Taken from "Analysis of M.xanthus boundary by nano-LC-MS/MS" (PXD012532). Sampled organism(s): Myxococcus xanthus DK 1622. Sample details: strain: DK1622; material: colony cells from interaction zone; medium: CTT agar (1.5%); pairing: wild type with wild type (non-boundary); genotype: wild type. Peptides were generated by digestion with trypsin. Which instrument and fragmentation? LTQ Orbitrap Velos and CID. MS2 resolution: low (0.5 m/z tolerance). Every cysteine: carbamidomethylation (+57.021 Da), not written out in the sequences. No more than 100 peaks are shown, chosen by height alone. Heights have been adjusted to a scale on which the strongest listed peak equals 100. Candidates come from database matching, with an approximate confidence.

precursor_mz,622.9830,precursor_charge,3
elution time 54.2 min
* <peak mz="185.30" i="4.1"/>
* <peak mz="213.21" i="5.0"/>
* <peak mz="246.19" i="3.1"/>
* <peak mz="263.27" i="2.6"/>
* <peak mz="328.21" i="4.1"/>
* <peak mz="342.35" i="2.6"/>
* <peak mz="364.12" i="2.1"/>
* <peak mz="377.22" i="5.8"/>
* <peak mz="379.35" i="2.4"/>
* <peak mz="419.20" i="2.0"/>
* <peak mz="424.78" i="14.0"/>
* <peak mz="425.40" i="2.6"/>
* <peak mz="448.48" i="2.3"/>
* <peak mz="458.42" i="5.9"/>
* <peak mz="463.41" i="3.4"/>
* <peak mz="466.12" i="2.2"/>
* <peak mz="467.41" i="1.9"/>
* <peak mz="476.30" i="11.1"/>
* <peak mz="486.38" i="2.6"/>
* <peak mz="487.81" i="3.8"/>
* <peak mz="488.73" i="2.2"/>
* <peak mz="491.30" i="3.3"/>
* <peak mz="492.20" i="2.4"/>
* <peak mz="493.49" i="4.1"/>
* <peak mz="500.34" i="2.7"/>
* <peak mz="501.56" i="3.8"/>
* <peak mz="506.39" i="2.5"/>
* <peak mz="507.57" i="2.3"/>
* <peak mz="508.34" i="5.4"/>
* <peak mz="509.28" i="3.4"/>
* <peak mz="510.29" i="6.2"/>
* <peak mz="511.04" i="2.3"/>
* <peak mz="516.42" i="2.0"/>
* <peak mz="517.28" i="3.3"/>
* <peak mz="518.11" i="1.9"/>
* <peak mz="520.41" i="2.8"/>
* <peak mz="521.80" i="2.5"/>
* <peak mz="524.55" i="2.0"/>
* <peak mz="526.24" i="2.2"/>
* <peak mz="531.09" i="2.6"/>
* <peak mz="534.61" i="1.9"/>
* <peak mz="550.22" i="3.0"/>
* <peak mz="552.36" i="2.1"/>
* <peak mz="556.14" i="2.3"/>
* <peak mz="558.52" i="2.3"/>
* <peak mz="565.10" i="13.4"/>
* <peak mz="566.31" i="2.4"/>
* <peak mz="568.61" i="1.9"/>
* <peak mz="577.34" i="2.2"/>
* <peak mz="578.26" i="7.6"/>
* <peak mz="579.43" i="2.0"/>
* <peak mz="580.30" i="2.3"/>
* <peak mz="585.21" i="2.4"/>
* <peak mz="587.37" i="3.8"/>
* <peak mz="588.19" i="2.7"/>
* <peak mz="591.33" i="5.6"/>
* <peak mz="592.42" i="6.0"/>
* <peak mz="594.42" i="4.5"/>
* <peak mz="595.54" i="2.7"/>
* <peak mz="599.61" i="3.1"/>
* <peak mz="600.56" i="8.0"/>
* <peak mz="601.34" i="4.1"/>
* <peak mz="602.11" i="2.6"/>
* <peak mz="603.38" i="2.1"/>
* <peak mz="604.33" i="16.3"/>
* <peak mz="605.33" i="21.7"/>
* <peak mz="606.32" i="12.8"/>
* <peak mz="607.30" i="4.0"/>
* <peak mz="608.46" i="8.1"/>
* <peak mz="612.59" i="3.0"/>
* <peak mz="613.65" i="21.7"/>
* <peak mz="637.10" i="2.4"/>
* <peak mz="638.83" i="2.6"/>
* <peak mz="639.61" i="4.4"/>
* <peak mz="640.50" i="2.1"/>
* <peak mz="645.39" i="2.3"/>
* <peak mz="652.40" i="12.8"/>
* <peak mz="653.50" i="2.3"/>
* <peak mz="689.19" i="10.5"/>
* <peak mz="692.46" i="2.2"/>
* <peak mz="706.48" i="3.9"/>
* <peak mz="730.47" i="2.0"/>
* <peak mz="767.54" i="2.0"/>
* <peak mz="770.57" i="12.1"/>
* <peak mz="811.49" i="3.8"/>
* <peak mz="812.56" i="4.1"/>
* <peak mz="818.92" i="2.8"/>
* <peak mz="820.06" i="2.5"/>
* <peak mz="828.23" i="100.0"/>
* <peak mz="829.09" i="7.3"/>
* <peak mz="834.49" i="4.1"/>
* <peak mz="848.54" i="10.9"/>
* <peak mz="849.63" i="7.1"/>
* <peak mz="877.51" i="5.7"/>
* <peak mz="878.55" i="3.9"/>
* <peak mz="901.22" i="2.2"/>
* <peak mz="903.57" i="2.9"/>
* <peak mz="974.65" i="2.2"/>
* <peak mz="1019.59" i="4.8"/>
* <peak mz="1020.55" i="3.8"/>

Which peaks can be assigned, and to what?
[(246.19, "y2"), (652.40, "y6"), (848.54, "y8"), (424.78, "y8^2"), (689.19, "y13^2"), (770.57, "y14^2"), (828.23, "y15^2"), (213.21, "b2"), (328.21, "b3"), (578.26, "b5"), (706.48, "b6"), (834.49, "b7"), (1019.59, "b9"), (608.46, "b11^2"), (579.43, "b5 iso1"), (653.50, "y6 iso1"), (849.63, "y8 iso1"), (1020.55, "b9 iso1")]

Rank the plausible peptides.
LVDYSQQGKPVSGFDAR (confident, 99%)

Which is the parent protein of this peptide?
Lipoprotein (MXAN_3957, Q1D5D6), residues 214 to 230.

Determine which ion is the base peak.
At m/z 828.23: y15^2, corresponding to the last 15 residues (DYSQQGKPVSGFDAR), charge 2+.

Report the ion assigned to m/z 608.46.
m/z 608.46 represents b11^2, namely the first 11 residues (LVDYSQQGKPV), charge 2+.